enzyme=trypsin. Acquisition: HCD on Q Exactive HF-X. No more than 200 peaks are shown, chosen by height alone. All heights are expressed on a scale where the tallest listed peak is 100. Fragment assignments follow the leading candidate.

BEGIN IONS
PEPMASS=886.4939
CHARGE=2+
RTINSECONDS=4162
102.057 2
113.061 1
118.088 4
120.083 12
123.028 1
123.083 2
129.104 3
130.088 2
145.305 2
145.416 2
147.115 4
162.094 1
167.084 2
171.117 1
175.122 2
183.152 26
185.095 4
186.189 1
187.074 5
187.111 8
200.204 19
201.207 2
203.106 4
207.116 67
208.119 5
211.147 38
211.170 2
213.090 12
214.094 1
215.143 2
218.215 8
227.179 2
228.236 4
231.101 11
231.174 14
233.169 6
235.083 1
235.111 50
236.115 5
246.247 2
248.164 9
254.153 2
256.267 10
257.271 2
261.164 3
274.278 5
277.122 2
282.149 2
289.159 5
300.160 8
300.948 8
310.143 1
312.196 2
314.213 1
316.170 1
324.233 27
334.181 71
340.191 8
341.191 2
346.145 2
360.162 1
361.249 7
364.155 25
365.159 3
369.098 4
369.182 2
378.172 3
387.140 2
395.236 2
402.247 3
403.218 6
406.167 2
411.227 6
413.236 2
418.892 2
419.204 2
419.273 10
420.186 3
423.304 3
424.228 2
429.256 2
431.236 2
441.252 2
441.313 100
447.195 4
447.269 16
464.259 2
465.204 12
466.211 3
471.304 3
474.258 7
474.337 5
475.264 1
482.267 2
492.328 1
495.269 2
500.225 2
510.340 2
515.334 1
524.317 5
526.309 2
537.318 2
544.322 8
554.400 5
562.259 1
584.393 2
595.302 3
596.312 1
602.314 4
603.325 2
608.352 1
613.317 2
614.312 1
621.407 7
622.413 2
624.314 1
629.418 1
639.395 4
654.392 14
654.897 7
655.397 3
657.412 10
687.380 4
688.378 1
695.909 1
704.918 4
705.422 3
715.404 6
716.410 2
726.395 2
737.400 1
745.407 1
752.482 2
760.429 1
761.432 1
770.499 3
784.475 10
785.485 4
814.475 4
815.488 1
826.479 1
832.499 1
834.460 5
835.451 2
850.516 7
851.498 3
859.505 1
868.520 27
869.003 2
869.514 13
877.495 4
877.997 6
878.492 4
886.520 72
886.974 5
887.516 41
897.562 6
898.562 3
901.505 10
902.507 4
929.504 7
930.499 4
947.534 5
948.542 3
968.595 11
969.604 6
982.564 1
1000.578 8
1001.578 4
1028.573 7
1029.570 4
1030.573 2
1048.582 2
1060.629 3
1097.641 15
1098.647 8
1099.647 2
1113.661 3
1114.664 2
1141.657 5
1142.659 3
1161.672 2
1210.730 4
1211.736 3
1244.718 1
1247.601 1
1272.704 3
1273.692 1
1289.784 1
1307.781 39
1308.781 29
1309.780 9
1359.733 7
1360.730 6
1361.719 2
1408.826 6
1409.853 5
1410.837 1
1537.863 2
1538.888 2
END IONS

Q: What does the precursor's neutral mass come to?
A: The m/z less the proton mass (1.00728), all multiplied by 2, is 1770.973 Da.

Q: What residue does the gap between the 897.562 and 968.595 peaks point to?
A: Delta = 71.033; match: alanine (A) (residue mass 71.037).

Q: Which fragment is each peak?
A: 147.115 [y1], 248.164 [y2], 361.249 [y3], 474.337 [y4], 621.407 [y5], 784.475 [y6], 897.562 [y7], 968.595 [y8], 1097.641 [y9], 1210.730 [y10], 1307.781 [y11], 654.392 [y11^2+], 1408.826 [y12], 704.918 [y12^2+], 1537.863 [y13], 235.111 [b2], 364.155 [b3], 465.204 [b4], 562.259 [b5], 129.104 [y1-H2O], 130.088 [y1-NH3], 695.909 [y12-H2O^2+], 760.429 [y13-H2O^2+], 834.460 [y14-NH3^2+], 346.145 [b3-H2O], 447.195 [b4-H2O], 207.116 [a2], 877.495 [prec-H2O^2+], 312.196 [TPI internal], 340.191 [PIE internal], 360.162 [FET-H2O internal], 378.172 [FET internal], 411.227 [PIEA internal], 424.228 [LYF internal], 495.269 [ALYF internal], 524.317 [PIEAL internal], 537.318 [LYFL internal], 687.380 [PIEALY internal], 102.057 [imm(E)], 120.083 [imm(F)], 208.119 [a2 M+1], 236.115 [b2 M+1], 365.159 [b3 M+1], 466.211 [b4 M+1], 622.413 [y5 M+1], 654.897 [y11^2+ M+1], 655.397 [y11^2+ M+2], 688.378 [PIEALY internal M+1], 705.422 [y12^2+ M+1], 785.485 [y6 M+1], 877.997 [prec-H2O^2+ M+1], 878.492 [prec-H2O^2+ M+2], 898.562 [y7 M+1], 969.604 [y8 M+1], 1098.647 [y9 M+1], 1099.647 [y9 M+2], 1211.736 [y10 M+1], 1308.781 [y11 M+1], 1309.780 [y11 M+2]

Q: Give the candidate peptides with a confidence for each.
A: SFETPIEALYFLLTK (99%)

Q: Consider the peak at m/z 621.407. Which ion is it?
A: The ion observed at m/z 621.407 is y5. It represents the last 5 residues (FLLTK), charge 1+.

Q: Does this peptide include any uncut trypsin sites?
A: No missed sites.

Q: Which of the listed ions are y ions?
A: y1, y2, y3, y4, y5, y6, y7, y8, y9, y10, y11, y12 and y13.